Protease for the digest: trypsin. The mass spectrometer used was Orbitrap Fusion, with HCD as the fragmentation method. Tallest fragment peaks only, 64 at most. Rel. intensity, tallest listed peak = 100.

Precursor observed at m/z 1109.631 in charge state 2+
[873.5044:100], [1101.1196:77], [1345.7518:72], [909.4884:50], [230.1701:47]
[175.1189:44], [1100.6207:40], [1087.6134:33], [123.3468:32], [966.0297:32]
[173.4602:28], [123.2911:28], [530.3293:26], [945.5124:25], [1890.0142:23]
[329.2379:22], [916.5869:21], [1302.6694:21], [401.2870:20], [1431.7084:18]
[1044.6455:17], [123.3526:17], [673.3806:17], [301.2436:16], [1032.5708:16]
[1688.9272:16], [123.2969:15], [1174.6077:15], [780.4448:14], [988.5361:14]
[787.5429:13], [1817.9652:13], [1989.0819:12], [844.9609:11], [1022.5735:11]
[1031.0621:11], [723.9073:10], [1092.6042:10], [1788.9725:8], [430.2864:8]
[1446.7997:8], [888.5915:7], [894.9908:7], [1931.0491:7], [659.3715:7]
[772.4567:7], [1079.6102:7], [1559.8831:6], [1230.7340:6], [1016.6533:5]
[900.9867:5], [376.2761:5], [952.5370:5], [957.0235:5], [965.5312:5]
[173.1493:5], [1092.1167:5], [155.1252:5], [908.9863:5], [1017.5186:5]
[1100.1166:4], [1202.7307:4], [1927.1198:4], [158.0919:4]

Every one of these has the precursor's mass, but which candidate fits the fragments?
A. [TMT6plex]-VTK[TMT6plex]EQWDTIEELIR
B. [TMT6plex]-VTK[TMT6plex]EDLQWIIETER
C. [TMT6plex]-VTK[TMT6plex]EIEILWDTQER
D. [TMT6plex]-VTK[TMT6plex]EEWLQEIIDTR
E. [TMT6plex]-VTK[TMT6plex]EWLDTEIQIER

Candidate A.

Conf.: very high, 99%
Fragment assignments: y1 +R at 175.1189, y3 +LI at 401.2870, y4 +E at 530.3293, y5 +E at 659.3715, y6 +I at 772.4567, y7 +T at 873.5044, y8 +D at 988.5361, y9 +W at 1174.6077, y10 +Q at 1302.6694, y11 +E at 1431.7084, y12 +K[TMT6plex] at 1788.9725, y12++ at 894.9908, y13 +T at 1890.0142, y13++ at 945.5124, b1 +[TMT6plex]-V at 329.2379, b2 +T at 430.2864, b3 +K[TMT6plex] at 787.5429, b4 +E at 916.5869, b5 +Q at 1044.6455, b6 +W at 1230.7340, b7 +D at 1345.7518, b7++ at 673.3806, b8 +T at 1446.7997, b8++ at 723.9073, b9 +I at 1559.8831, b9++ at 780.4448, b10 +E at 1688.9272, b10++ at 844.9609, b11 +E at 1817.9652, b11++ at 909.4884, b12 +L at 1931.0491, b12++ at 966.0297, b13++ +I at 1022.5735, y1-NH3 at 158.0919, b12-H2O++ at 957.0235, a1 at 301.2436, a4 at 888.5915, a5 at 1016.6533, a6 at 1202.7307, p-H2O++ at 1100.6207, p-NH3++ at 1101.1196, tag ion at 230.1701